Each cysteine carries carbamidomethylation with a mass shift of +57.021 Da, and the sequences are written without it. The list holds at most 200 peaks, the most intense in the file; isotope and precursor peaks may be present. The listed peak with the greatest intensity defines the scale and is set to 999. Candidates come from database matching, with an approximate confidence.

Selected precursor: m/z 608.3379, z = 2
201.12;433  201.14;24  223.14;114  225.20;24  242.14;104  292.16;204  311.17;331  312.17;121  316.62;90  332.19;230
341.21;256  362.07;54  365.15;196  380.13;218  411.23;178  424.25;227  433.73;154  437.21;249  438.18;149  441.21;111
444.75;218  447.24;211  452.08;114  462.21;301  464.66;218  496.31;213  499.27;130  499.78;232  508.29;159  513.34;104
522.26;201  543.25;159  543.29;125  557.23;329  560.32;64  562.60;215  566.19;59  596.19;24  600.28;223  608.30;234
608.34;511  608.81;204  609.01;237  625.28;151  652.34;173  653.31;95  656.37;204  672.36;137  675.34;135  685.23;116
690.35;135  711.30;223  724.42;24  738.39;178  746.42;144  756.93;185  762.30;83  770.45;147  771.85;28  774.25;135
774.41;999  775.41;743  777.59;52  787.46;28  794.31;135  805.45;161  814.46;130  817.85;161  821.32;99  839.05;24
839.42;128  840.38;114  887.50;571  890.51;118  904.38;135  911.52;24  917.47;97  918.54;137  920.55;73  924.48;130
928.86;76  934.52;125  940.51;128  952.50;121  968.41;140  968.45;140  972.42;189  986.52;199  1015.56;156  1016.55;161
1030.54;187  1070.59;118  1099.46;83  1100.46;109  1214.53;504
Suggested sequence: LSQIVDIWNK - 99%
Modifications: none
Theoretical neutral mass: 1214.6659 Da
Precursor error: -3.8 ppm
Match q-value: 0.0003
Protein match: Alpha-1,3-mannosyltransferase MNT2 (MNT2, P53059)
Location: 547-556
Ions assigned: y3 (447.24); y4 (560.32); y5 (675.34); y6 (774.41); y7 (887.50); y8 (1015.56); y8^2+ (508.29); b2 (201.12); b6 (656.37); y4-NH3 (543.29); y8-H2O^2+ (499.27); y8-NH3^2+ (499.78); b3-H2O (311.17); b4-H2O (424.25); precursor^2+ (608.34); y6 isotope (775.41)

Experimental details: Taxonomy: Saccharomyces cerevisiae. Protein cleavage by trypsin. The mass spectrometer used for acquisition was timsTOF Pro.